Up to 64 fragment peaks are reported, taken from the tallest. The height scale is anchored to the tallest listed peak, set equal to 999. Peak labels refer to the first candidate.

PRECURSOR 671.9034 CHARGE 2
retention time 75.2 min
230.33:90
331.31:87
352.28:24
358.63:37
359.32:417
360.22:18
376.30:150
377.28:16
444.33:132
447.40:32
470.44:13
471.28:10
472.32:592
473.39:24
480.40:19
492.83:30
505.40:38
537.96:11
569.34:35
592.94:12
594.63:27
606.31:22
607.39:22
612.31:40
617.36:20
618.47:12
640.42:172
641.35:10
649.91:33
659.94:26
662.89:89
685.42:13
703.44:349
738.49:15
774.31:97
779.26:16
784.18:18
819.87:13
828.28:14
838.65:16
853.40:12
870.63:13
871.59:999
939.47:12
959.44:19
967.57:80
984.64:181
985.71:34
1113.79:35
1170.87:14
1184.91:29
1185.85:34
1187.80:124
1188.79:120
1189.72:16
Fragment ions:
376.30	y1 +K(tmt)
505.40	y2 +E
606.31	y3 +T
703.44	y4 +P
352.28	y4^2
774.31	y5 +A
871.59	y6 +P
984.64	y7 +L
492.83	y7^2
359.32	b1 +(tmt)-E
472.32	b2 +L
569.34	b3 +P
640.42	b4 +A
967.57	b7 +PTE
331.31	a1
444.33	a2
662.89	parent-H2O^2
360.22	b1+i
377.28	y1+i
473.39	b2+i
641.35	b4+i
985.71	y7+i
Candidates:
#1 (tmt)-ELPAPTEK(tmt) (confidence 99%)
Calculated monoisotopic mass: 1341.7910 Da; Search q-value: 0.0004; Source protein: DNA polymerase phi (PAPYR_5822, A0ABQ8UJM9); Organism: Paratrimastix pyriformis; Precursor neutral mass: 1341.792 Da

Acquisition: Sample: Paratrimastix pyriformis. Conditions of this sample: material: cells; tmt channels: differential centrifugation subcellular fractions (LOPIT). The digest was prepared with trypsin. The measurements used Orbitrap Fusion as the mass spectrometer and CID for fragmentation. Fragment masses are of low resolution, good to about 0.5 m/z.